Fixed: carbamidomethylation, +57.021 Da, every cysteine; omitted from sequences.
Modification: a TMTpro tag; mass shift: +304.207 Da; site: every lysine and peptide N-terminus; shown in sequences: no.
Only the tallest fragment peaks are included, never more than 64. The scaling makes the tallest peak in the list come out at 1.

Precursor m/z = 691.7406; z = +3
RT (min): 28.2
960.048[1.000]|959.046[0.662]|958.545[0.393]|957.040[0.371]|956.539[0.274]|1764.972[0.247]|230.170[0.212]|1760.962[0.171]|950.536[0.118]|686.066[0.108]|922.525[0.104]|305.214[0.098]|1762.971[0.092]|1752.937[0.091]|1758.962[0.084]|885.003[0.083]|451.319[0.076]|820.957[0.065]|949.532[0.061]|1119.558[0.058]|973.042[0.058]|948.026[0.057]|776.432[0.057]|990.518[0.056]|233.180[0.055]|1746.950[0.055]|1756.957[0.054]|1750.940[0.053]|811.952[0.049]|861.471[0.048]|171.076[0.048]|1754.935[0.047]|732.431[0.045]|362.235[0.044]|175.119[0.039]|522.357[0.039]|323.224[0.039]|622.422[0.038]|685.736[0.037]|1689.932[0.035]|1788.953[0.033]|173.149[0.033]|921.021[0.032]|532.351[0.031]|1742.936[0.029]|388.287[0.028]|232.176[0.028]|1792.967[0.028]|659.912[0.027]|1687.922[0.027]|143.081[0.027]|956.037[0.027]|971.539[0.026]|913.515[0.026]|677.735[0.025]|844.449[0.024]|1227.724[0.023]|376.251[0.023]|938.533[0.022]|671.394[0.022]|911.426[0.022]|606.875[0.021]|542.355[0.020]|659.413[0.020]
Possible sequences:
  ARAEEEEKAK (good)
Modified residues: only the fixed ones
Molecular formula: C71[13C]21H156N18[15N]6O28
Theoretical neutral mass: 2072.2048 Da
Precursor mass error: -2.3 ppm
Share of listed intensity explained: 14%
Cleavages seen: 8 of 9
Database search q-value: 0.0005
Protein: Caldesmon (CALD1, Q05682)
Organism: Homo sapiens
Precursor neutral mass: 2072.200 Da
Residues whose order the peaks leave open: A3-E4
Ion assignments:
960.048[1.000] (unknown)|959.046[0.662] (unknown)|958.545[0.393] (unknown)|957.040[0.371] (unknown)|956.539[0.274] (unknown)|1764.972[0.247] (unknown)|230.170[0.212] (unknown)|1760.962[0.171] (unknown)|950.536[0.118] (unknown)|686.066[0.108] (p-NH3+++)|922.525[0.104] (unknown)|305.214[0.098] (tag ion)|1762.971[0.092] (unknown)|1752.937[0.091] (unknown)|1758.962[0.084] (unknown)|885.003[0.083] (unknown)|451.319[0.076] (y1)|820.957[0.065] (unknown)|949.532[0.061] (unknown)|1119.558[0.058] (b7)|973.042[0.058] (unknown)|948.026[0.057] (unknown)|776.432[0.057] (b8++)|990.518[0.056] (b6)|233.180[0.055] (unknown)|1746.950[0.055] (unknown)|1756.957[0.054] (unknown)|1750.940[0.053] (unknown)|811.952[0.049] (b9++)|861.471[0.048] (b5)|171.076[0.048] (unknown)|1754.935[0.047] (unknown)|732.431[0.045] (b4)|362.235[0.044] (unknown)|175.119[0.039] (unknown)|522.357[0.039] (y2)|323.224[0.039] (unknown)|622.422[0.038] (unknown)|685.736[0.037] (p-H2O+++)|1689.932[0.035] (unknown)|1788.953[0.033] (unknown)|173.149[0.033] (unknown)|921.021[0.032] (unknown)|532.351[0.031] (b2)|1742.936[0.029] (unknown)|388.287[0.028] (unknown)|232.176[0.028] (unknown)|1792.967[0.028] (unknown)|659.912[0.027] (unknown)|1687.922[0.027] (unknown)|143.081[0.027] (unknown)|956.037[0.027] (unknown)|971.539[0.026] (unknown)|913.515[0.026] (unknown)|677.735[0.025] (unknown)|844.449[0.024] (b5-NH3)|1227.724[0.023] (unknown)|376.251[0.023] (b1)|938.533[0.022] (unknown)|671.394[0.022] (y6++)|911.426[0.022] (unknown)|606.875[0.021] (y5++)|542.355[0.020] (y4++)|659.413[0.020] (unknown)

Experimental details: The sample was sourced from Homo sapiens. The digestion used trypsin. The mass spectrometer used was Orbitrap Exploris 480, with HCD as the fragmentation method.